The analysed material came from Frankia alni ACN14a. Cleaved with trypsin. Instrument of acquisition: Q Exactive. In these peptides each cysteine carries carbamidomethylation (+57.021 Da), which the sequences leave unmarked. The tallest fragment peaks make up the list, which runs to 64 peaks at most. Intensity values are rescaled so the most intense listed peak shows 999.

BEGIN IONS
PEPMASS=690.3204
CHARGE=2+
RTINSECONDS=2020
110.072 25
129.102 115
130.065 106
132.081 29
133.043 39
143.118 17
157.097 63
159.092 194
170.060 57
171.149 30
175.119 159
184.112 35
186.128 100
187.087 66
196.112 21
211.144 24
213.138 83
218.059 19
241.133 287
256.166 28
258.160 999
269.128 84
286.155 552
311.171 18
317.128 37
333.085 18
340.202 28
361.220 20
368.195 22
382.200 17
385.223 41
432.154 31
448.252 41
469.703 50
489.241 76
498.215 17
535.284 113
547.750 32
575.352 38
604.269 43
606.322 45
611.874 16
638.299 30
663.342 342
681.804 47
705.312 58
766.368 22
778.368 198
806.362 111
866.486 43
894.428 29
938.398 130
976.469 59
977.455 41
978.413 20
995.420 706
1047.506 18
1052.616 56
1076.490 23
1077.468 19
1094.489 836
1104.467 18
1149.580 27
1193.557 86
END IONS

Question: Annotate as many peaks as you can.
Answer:
* 175.12 = y1 +R
* 361.22 = y3 +SV
* 448.25 = y4 +S
* 535.28 = y5 +S
* 606.32 = y6 +A
* 663.34 = y7 +G
* 778.37 = y8 +D
* 938.40 = y9 +C
* 469.70 = y9^2
* 995.42 = y10 +G
* 498.22 = y10^2
* 1094.49 = y11 +V
* 547.75 = y11^2
* 1193.56 = y12 +V
* 286.16 = b2 +WV
* 385.22 = b3 +V
* 1077.47 = y11-NH3
* 258.16 = a2
* 681.80 = p-NH3^2
* 218.06 = internal-GC
* 317.13 = internal-VGC
* 333.09 = internal-GCD
* 432.15 = internal-VGCD
* 133.04 = Imm-C(cam)
* 159.09 = Imm-W

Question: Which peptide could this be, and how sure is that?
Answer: WVVGCDGASSSVR
Confidence: high, 99%
Apparently also in the isolation window: GVVPFHGAQQAGITTDAQDR/3 at m/z 690.01, with b2 157.10, b3 256.17, y4 489.24, y5 604.27, y6 705.31, y7 806.36, y9 976.47, y10 1047.51, b12 1149.58